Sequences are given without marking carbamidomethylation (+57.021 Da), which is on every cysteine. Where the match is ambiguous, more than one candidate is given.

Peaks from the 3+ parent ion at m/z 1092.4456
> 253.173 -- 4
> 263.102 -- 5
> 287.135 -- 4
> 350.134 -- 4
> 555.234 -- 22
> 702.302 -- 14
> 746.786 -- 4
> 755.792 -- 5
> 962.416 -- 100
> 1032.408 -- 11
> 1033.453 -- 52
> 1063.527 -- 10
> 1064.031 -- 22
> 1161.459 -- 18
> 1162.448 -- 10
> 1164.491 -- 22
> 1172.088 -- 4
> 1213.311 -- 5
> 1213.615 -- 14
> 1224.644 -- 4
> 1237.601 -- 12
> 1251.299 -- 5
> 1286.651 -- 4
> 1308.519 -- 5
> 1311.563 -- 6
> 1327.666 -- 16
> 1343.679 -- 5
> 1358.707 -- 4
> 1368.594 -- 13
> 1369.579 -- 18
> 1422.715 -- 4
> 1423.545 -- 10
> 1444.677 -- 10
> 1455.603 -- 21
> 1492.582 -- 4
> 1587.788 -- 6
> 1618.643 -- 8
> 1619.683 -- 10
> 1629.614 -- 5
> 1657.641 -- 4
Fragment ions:
int. FD 263.102
int. FDS 350.134
y4 555.234
y5 702.302
b13-H2O++ 746.786
b13++ 755.792
y7 962.416
b9 1032.408
y8 1033.453
b10 1161.459
y9 1164.491
b11 1308.519
y10 1311.563
y11 1368.594
b12 1423.545
y12 1455.603
b13-H2O 1492.582
b14 1657.641
Peptide call: EGGERDDCLEFDSFYSGFMAPYFGCYR
Match probability: 99%
Modified residues: only the fixed ones; Elemental formula: C145H195N35O47S3; Share of listed intensity explained: 64%; Order not fixed by the main ion series: E1-L9, P21-Y22, G24-R27

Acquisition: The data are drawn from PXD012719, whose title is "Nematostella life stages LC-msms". Material from Nematostella vectensis was analysed. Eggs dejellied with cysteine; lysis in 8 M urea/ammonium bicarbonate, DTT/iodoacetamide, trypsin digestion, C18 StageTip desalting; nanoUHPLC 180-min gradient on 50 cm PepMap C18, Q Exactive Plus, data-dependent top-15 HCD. The enzyme used for digestion was trypsin. The peptide ions were fragmented by HCD.